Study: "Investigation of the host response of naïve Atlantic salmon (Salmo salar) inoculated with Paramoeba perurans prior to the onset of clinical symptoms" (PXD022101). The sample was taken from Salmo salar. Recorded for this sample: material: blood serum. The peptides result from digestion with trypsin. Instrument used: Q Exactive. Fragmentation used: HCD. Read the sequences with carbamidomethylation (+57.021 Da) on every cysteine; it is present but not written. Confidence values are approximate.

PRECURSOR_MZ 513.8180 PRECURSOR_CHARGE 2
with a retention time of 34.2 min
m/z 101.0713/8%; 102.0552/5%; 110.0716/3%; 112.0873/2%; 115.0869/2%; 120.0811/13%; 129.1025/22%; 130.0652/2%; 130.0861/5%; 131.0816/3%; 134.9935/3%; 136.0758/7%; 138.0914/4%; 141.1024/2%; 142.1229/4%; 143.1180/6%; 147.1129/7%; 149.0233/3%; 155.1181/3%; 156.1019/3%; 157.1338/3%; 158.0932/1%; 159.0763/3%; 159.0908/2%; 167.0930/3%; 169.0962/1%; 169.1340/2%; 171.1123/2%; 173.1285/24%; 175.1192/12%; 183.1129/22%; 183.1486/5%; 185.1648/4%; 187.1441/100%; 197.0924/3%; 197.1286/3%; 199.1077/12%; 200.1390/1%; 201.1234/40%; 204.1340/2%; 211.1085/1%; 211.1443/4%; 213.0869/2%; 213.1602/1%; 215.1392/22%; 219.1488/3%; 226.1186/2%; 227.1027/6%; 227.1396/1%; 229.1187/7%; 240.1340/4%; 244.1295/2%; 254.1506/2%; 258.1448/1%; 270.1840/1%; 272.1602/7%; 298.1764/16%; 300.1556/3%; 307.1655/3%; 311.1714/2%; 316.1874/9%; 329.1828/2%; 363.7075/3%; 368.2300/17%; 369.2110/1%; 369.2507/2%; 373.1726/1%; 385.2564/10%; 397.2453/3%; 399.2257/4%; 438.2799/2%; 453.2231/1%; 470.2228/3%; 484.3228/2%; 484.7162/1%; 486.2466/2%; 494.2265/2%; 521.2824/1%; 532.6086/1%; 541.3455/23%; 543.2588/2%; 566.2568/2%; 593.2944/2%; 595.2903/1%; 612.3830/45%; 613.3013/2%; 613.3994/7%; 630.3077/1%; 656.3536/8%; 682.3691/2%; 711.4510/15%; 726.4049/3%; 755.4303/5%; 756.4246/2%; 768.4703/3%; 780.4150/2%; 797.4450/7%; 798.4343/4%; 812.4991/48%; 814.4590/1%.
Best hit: TITVAGVPIR
Estimated probability: 99%
Modifications: none
Error: -1.8 ppm
Source protein: Saxitoxin and tetrodotoxin-binding protein 1 (LOC106611802, A0A1S3SU51)
Protein positions: 143-152
Organism: Salmo salar
Precursor neutral mass: 1025.621 Da
Order taken from the database: T1-I2, P8-I9
Assigned peaks:
- 112.0873: immonium R-17
- 143.1180: internal VA-28
- 158.0932: y1-17
- 171.1123: internal VA
- 173.1285: internal TV-28
- 175.1192: y1
- 183.1129: internal TV-18
- 183.1486: internal PI-28
- 187.1441: a2
- 197.1286: b2-18
- 201.1234: internal TV
- 211.1443: internal PI
- 215.1392: b2
- 254.1506: internal GVP
- 272.1602: internal TVA
- 298.1764: b3-18
- 316.1874: b3
- 329.1828: internal TVAG
- 368.2300: y3-17
- 385.2564: y3
- 397.2453: b4-18
- 484.3228: y4
- 541.3455: y5
- 612.3830: y6
- 711.4510: y7
- 812.4991: y8